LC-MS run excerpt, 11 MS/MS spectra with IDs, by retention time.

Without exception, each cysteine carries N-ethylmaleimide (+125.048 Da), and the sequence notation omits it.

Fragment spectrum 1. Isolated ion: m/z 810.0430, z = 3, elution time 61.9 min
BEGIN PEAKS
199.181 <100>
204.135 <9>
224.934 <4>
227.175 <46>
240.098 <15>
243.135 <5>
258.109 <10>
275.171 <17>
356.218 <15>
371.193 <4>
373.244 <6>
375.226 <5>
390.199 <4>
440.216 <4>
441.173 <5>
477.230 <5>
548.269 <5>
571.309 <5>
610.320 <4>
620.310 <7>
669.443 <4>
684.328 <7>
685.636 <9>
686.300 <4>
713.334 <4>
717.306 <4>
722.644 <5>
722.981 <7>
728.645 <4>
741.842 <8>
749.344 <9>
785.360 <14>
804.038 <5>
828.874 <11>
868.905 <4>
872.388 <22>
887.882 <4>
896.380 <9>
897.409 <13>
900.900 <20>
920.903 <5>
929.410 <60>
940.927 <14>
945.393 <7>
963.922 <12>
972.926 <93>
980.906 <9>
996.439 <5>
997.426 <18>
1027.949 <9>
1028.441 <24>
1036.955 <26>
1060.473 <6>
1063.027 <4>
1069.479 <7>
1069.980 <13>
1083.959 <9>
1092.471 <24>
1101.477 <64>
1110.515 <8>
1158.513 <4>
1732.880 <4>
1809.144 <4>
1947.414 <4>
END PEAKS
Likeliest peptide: LIEQSGGSSSDEKITM(ox)NSASDAGK
Confidence in the match: high, 99%
Backbone bonds with an ion: 20 of 23; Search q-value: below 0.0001; Residues whose order the peaks leave open: E12-K13, G23-K24
Annotation:
199.181 → a2
204.135 → y2
227.175 → b2
240.098 → int. EQ-H2O
243.135 → int. IE
258.109 → int. EQ
275.171 → y3
356.218 → b3
371.193 → int. IEQ
390.199 → y4
477.230 → y5
548.269 → y6
571.309 → b5
610.320 → b6-H2O
684.328 → y13 2+
741.842 → y14 2+
749.344 → y8
785.360 → y15 2+
804.038 → precursor-H2O 3+
828.874 → y16 2+
868.905 → y18-CH4SO 2+
872.388 → y17 2+
896.380 → y9
897.409 → b17 2+
900.900 → y18 2+
920.903 → y19-NH3 2+
929.410 → y19 2+
940.927 → b18 2+
963.922 → y20-H2O 2+
972.926 → y20 2+
997.426 → y10
1027.949 → y21-H2O 2+
1028.441 → y21-NH3 2+
1036.955 → y21 2+
1069.479 → y22-CH4SO 2+
1069.980 → y22-CH4SO 2+ isotope
1092.471 → y22-H2O 2+
1101.477 → y22 2+
1110.515 → y11

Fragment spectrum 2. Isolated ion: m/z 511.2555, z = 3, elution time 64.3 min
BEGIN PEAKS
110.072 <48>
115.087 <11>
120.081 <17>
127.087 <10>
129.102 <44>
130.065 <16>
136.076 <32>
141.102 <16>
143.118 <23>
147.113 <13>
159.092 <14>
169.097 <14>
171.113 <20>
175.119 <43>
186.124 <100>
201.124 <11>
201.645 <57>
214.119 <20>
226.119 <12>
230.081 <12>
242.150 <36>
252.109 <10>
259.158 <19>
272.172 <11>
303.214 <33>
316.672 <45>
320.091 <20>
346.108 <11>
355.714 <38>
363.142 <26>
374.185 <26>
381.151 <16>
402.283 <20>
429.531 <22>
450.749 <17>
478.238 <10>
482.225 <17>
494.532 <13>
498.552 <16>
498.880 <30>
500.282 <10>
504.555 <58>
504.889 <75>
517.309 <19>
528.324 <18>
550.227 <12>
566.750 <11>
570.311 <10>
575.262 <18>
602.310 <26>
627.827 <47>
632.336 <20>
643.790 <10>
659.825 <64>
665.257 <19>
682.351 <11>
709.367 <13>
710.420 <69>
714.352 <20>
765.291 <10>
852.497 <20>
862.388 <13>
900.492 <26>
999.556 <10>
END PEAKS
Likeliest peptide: NVDGM(ox)VGSLDKQPR
Confidence in the match: high, 99%
Backbone bonds with an ion: 8 of 13; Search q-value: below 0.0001; Residues whose order the peaks leave open: G4-M5, G7-D10, K11-Q12
Annotation:
175.119 → y1
186.124 → a2
214.119 → b2
272.172 → y2
320.091 → int. DGM(ox)
450.749 → y8 2+
500.282 → y9 2+
528.324 → y4
570.311 → y11-CH4SO 2+
602.310 → y11 2+
627.827 → y12-CH4SO 2+
659.825 → y12 2+
709.367 → y13 2+
900.492 → y8
999.556 → y9

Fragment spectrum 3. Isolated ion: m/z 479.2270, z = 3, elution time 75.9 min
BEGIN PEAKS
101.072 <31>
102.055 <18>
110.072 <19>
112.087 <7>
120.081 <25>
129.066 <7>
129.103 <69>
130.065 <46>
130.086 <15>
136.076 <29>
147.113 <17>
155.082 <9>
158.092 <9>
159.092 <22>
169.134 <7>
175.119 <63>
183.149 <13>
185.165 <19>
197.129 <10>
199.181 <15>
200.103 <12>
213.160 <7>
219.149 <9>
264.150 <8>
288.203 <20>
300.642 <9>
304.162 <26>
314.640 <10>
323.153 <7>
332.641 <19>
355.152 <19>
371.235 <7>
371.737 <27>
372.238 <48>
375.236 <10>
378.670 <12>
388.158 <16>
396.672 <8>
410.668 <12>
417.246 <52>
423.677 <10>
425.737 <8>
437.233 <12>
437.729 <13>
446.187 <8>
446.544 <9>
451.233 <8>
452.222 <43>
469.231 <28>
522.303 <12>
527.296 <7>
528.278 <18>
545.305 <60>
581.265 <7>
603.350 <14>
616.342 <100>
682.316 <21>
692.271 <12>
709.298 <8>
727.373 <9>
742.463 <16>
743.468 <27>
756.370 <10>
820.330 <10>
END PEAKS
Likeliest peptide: M(ox)DKDWQAQIER
Confidence in the match: high, 99%
Backbone bonds with an ion: 6 of 10; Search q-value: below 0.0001; Protein match: GTP-binding nuclear protein Ran (Ran, Q9VZ23); Position in protein: 189-199; Residues whose order the peaks leave open: M1-W5
Annotation:
101.072 → Q immonium
102.055 → E immonium
112.087 → R-NH3 immonium
158.092 → y1-NH3
159.092 → W immonium
175.119 → y1
264.150 → y4-H2O 2+
304.162 → y2
410.668 → b6 2+
417.246 → y3
446.187 → b7 2+
527.296 → y4-H2O
528.278 → y4-NH3
545.305 → y4
616.342 → y5
692.271 → b5
727.373 → y6-NH3
820.330 → b6

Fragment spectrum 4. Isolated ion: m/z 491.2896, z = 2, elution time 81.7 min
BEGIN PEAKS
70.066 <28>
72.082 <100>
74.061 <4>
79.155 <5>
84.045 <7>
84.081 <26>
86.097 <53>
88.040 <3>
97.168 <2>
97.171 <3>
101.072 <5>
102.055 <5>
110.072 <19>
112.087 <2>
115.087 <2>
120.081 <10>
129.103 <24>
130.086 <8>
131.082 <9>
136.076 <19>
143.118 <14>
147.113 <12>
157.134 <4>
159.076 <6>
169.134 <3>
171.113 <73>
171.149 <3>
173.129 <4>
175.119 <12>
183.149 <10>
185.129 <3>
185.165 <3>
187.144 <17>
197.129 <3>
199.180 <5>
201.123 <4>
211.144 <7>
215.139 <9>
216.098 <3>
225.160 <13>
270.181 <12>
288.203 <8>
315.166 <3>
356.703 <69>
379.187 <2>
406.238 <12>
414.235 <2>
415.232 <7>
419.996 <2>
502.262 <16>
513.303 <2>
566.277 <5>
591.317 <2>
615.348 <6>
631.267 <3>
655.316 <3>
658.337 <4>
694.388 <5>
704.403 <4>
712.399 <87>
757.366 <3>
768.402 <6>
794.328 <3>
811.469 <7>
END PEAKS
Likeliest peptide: VAVPLSGPGGK
Confidence in the match: high, 99%
Backbone bonds with an ion: 6 of 10; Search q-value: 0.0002; Protein match: Coronin (pod1, D6W4T8); Position in protein: 850-860; Residues whose order the peaks leave open: V1-A2, G7-G10
Annotation:
70.066 → P immonium
72.082 → V immonium
84.081 → K-NH3 immonium
86.097 → L/I immonium
129.103 → y1-H2O
130.086 → y1-NH3
143.118 → a2
147.113 → y1
169.134 → int. VP-CO
171.113 → b2
173.129 → int. LS-CO
183.149 → int. PL-CO
197.129 → int. VP
201.123 → int. LS
211.144 → int. PL
270.181 → b3
356.703 → y8 2+
406.238 → y9 2+
415.232 → y5
502.262 → y6
615.348 → y7
694.388 → y8-H2O
712.399 → y8
811.469 → y9

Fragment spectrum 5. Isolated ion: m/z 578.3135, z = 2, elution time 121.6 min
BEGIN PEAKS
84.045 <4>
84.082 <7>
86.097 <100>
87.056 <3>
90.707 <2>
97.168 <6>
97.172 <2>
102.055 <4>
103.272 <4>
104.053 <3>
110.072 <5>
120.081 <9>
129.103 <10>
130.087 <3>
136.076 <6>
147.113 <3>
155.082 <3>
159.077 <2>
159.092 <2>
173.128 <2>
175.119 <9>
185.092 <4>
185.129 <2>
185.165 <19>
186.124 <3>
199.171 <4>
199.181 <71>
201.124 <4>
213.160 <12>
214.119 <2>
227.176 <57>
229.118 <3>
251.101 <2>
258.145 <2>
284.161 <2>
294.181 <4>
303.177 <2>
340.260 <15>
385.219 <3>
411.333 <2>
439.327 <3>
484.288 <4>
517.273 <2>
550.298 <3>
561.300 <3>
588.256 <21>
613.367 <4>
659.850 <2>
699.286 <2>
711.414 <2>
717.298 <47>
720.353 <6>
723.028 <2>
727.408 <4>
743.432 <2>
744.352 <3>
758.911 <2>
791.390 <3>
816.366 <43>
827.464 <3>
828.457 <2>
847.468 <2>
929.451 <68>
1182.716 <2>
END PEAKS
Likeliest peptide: LIIVEGCQR
Confidence in the match: high, 99%
Backbone bonds with an ion: 6 of 8; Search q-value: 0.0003; Residues whose order the peaks leave open: G6-C7
Annotation:
84.045 → E-H2O immonium
86.097 → L/I immonium
102.055 → E immonium
175.119 → y1
185.165 → int. IV-CO
199.181 → a2
201.124 → int. VE-CO
213.160 → int. IV
227.176 → b2
229.118 → int. VE
303.177 → y2
340.260 → b3
411.333 → a4
439.327 → b4
588.256 → y4
699.286 → y5-H2O
717.298 → y5
816.366 → y6
929.451 → y7

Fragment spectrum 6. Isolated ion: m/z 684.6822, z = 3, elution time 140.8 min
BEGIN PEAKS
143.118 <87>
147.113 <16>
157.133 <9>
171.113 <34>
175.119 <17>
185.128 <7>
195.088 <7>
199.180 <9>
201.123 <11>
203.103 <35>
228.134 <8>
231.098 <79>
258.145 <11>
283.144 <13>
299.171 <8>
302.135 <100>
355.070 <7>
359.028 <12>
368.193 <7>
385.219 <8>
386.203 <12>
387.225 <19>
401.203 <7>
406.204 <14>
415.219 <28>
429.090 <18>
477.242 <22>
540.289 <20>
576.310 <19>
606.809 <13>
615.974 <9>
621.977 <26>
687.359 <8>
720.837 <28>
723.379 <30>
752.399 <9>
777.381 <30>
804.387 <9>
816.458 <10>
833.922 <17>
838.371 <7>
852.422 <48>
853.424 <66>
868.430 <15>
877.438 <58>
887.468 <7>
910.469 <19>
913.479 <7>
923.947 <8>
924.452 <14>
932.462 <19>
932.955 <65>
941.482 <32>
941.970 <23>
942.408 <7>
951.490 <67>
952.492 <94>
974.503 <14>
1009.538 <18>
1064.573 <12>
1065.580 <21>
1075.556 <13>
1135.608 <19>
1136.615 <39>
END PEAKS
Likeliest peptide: AVQSLLCHTSSLFHQQK
Confidence in the match: high, 99%
Backbone bonds with an ion: 12 of 16; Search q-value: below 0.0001; Protein match: Nucleoporin Nup188 (Nup188, A0A0B4K859); Position in protein: 1472-1488; Residues whose order the peaks leave open: A1-V2, S11-L12, H14-Q16
Annotation:
143.118 → a2
147.113 → y1
171.113 → b2
258.145 → y2-NH3
299.171 → b3
368.193 → b4-H2O
385.219 → y3-H2O
386.203 → b4
540.289 → y4
606.809 → y10 2+
687.359 → y5
720.837 → y11 2+
777.381 → y12 2+
833.922 → y13 2+
868.430 → y14-H2O 2+
877.438 → y14 2+
887.468 → y7
932.462 → y15-H2O 2+
932.955 → y15-NH3 2+
974.503 → y8
1075.556 → y9
Likely interfering peptide: TEAIVEFVASGSR (2+, m/z 683.35): y1 175.119, b2 231.098, b3 302.135, y4 406.204, b4 415.219, y5 477.242, y6 576.310, y7 723.379, y8 852.422, y9 951.490, y10 1064.573, y11 1135.608

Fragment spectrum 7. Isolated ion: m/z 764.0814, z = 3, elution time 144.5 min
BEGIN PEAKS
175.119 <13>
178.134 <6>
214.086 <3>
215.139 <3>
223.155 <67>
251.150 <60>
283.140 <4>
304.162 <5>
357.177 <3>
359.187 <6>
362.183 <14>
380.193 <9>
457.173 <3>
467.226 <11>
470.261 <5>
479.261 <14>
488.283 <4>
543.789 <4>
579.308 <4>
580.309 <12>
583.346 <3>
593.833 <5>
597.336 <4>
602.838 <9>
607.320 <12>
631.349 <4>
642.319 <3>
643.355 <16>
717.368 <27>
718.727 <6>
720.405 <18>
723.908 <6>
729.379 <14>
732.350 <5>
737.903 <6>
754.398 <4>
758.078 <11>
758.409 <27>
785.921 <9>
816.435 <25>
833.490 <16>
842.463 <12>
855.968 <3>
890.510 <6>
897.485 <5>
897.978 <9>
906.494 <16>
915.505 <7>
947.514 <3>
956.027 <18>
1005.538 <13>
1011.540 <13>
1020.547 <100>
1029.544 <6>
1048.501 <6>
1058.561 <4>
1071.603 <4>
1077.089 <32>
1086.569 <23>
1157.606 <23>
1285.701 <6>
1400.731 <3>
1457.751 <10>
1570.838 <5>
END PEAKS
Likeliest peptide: HIEVQLLGDKAGNVVHLYER
Confidence in the match: high, 99%
Backbone bonds with an ion: 19 of 19; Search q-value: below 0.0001; Protein match: Pyruvate carboxylase (Pcb, Q0E9E2); Position in protein: 246-265; Residues whose order the peaks leave open: none
Annotation:
175.119 → y1
223.155 → a2
251.150 → b2
304.162 → y2
357.177 → int. EVQ
359.187 → y5 2+
362.183 → b3-H2O
380.193 → b3
467.226 → y3
470.261 → int. IEVQ
479.261 → b4
543.789 → y9 2+
579.308 → y10 2+
580.309 → y4
593.833 → b11-H2O 2+
602.838 → b11 2+
607.320 → b5
631.349 → b12 2+
643.355 → y11 2+
717.368 → y5
720.405 → b6
729.379 → y13 2+
737.903 → b14 2+
758.078 → precursor-H2O 3+
758.409 → precursor-NH3 3+
785.921 → y14 2+
816.435 → y6
833.490 → b7
842.463 → y15 2+
855.968 → b16 2+
890.510 → b8
897.978 → y16-NH3 2+
906.494 → y16 2+
915.505 → y7
947.514 → y17-NH3 2+
956.027 → y17 2+
1005.538 → b9
1011.540 → y8-H2O
1020.547 → y18 2+
1029.544 → y8
1058.561 → b19 2+
1077.089 → y19 2+
1086.569 → y9
1157.606 → y10
1285.701 → y11
1400.731 → y12
1457.751 → y13
1570.838 → y14

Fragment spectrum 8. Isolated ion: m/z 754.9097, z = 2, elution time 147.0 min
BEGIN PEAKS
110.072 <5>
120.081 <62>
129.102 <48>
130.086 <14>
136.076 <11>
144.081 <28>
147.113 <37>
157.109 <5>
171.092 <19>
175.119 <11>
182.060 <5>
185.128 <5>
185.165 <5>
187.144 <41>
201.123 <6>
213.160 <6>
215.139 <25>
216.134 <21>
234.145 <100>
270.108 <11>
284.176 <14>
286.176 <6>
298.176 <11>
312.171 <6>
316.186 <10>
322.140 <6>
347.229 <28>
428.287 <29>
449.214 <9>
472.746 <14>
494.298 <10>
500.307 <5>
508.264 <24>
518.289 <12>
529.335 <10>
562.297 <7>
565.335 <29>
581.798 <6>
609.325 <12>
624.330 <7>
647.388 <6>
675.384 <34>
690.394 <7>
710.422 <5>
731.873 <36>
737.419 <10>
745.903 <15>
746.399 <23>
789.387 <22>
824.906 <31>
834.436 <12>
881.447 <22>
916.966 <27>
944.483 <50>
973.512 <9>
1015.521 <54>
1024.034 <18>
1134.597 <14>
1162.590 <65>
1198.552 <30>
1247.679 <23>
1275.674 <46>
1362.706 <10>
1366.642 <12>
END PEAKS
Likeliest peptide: RYELIGPDAFISK
Confidence in the match: high, 99%
Backbone bonds with an ion: 8 of 12; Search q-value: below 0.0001; Residues whose order the peaks leave open: R1-E3, G6-D8
Annotation:
120.081 → F immonium
129.102 → y1-H2O
130.086 → y1-NH3
136.076 → Y immonium
147.113 → y1
201.123 → int. IS
216.134 → y2-H2O
234.145 → y2
270.108 → int. GPD
347.229 → y3
449.214 → b3
472.746 → b8 2+
494.298 → y4
508.264 → b9 2+
562.297 → b4
565.335 → y5
581.798 → b10 2+
647.388 → a5
675.384 → b5
745.903 → precursor-H2O 2+
746.399 → precursor-NH3 2+
834.436 → y8
944.483 → b8
1015.521 → b9
1134.597 → a10
1162.590 → b10
1247.679 → a11
1275.674 → b11
1362.706 → b12

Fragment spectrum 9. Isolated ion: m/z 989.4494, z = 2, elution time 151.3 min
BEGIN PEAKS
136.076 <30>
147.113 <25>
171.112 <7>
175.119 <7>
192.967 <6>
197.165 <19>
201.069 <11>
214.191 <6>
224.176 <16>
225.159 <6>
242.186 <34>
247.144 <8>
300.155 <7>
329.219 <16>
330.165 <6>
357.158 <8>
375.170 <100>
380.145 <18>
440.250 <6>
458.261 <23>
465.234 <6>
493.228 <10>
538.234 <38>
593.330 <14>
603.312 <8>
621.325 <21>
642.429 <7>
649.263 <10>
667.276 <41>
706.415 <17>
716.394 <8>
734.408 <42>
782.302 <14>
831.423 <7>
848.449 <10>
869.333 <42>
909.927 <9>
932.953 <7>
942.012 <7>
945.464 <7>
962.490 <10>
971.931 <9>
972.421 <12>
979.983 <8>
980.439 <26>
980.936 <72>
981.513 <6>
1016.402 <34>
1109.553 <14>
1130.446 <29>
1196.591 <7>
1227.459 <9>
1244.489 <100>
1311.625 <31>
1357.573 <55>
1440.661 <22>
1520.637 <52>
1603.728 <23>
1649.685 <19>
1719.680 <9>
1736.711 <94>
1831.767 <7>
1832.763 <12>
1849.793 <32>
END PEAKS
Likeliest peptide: KLSEYINNFSDEYCK
Confidence in the match: high, 99%
Backbone bonds with an ion: 14 of 14; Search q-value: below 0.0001; Residues whose order the peaks leave open: none
Annotation:
136.076 → Y immonium
147.113 → y1
214.191 → a2
224.176 → b2-H2O
225.159 → b2-NH3
242.186 → b2
329.219 → b3
330.165 → int. LSE
357.158 → y2-H2O
375.170 → y2
380.145 → int. SEY
440.250 → b4-H2O
458.261 → b4
493.228 → int. LSEY
538.234 → y3
593.330 → a5
603.312 → b5-H2O
621.325 → b5
649.263 → y4-H2O
667.276 → y4
706.415 → a6
716.394 → b6-H2O
734.408 → b6
782.302 → y5
831.423 → b7-NH3
848.449 → b7
869.333 → y6
945.464 → b8-NH3
962.490 → b8
980.439 → precursor-H2O 2+
980.936 → precursor-NH3 2+
1016.402 → y7
1109.553 → b9
1130.446 → y8
1196.591 → b10
1227.459 → y9-NH3
1244.489 → y9
1311.625 → b11
1357.573 → y10
1440.661 → b12
1520.637 → y11
1603.728 → b13
1649.685 → y12
1719.680 → y13-NH3
1736.711 → y13
1832.763 → y14-NH3
1849.793 → y14

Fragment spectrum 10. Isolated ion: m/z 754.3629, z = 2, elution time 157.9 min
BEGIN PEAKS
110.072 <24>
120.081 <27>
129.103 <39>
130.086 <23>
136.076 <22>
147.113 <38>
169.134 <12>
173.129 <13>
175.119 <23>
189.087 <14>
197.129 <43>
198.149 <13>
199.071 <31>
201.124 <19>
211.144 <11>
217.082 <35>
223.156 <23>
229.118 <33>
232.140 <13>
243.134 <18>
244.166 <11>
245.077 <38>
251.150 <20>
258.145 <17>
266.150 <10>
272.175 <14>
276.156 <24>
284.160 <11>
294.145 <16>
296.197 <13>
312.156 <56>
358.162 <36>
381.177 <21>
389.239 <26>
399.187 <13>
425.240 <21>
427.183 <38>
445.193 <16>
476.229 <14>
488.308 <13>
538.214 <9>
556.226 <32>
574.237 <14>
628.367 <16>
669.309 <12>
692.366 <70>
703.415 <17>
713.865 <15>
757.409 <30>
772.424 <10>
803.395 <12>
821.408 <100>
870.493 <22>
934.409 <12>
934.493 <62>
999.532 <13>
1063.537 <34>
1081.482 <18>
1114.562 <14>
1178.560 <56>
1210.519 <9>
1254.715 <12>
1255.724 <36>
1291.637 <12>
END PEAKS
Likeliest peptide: ESLDELEGM(ox)VLEK
Confidence in the match: high, 99%
Backbone bonds with an ion: 10 of 12; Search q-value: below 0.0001; Protein match: Insulin-degrading enzyme (Ide, P22817); Position in protein: 235-247; Residues whose order the peaks leave open: E1-S2, G8-M9
Annotation:
129.103 → y1-H2O
130.086 → y1-NH3
147.113 → y1
173.129 → int. SL-CO
189.087 → a2
199.071 → b2-H2O
201.124 → int. SL
217.082 → b2
229.118 → int. LD
243.134 → int. EL
245.077 → int. DE
258.145 → y2-H2O
276.156 → y2
312.156 → b3-H2O
358.162 → int. LDE
389.239 → y3
427.183 → b4-H2O
445.193 → b4
488.308 → y4
556.226 → b5-H2O
574.237 → b5
628.367 → y6-CH4SO
669.309 → b6-H2O
692.366 → y6
757.409 → y7-CH4SO
803.395 → y7-H2O
821.408 → y7
870.493 → y8-CH4SO
934.493 → y8
999.532 → y9-CH4SO
1063.537 → y9
1114.562 → y10-CH4SO
1178.560 → y10
1291.637 → y11

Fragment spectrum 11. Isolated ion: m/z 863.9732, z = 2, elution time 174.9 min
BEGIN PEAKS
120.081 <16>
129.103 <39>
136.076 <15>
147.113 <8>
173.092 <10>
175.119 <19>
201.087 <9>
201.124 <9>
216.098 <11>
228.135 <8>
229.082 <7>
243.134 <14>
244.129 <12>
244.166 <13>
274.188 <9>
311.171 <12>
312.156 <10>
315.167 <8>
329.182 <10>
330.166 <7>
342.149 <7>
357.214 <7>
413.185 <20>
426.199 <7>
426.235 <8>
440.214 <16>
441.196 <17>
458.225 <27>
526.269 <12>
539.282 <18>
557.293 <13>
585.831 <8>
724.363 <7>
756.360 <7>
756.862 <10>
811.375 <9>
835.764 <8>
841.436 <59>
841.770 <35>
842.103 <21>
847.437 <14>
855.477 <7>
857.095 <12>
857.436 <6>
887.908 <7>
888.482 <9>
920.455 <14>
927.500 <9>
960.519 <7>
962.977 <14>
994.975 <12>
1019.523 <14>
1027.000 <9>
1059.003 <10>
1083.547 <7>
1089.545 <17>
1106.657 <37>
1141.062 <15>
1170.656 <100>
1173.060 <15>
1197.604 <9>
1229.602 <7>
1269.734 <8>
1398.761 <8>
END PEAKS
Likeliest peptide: QSIEVPIIGNTM(ox)LAPK
Confidence in the match: high, 99%
Backbone bonds with an ion: 8 of 15; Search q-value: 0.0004; Protein match: Nuclear pore membrane glycoprotein 210 (Gp210, A1Z6H7); Position in protein: 1742-1757; Residues whose order the peaks leave open: Q1-S2, P6-I7, G9-A14
Annotation:
129.103 → y1-H2O
147.113 → y1
216.098 → b2
244.166 → y2
311.171 → b3-H2O
312.156 → b3-NH3
329.182 → b3
330.166 → int. SIE
440.214 → b4-H2O
441.196 → b4-NH3
458.225 → b4
539.282 → b5-H2O
557.293 → b5
585.831 → y11 2+
847.437 → y8
960.519 → y9
1106.657 → y11-CH4SO
1170.656 → y11
1269.734 → y12
1398.761 → y13

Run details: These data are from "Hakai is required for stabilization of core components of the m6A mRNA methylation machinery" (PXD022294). Species of origin: Drosophila melanogaster. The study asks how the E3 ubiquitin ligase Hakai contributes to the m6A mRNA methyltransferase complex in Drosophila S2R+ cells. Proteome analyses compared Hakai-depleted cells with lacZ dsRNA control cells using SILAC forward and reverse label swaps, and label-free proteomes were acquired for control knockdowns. Conditions of this sample: strain: S2R+; material: cells; genotype: control knockdown (lacZ dsRNA). The peptides come from proteins digested with trypsin. MS instrument: Q Exactive Plus | fragmentation: HCD.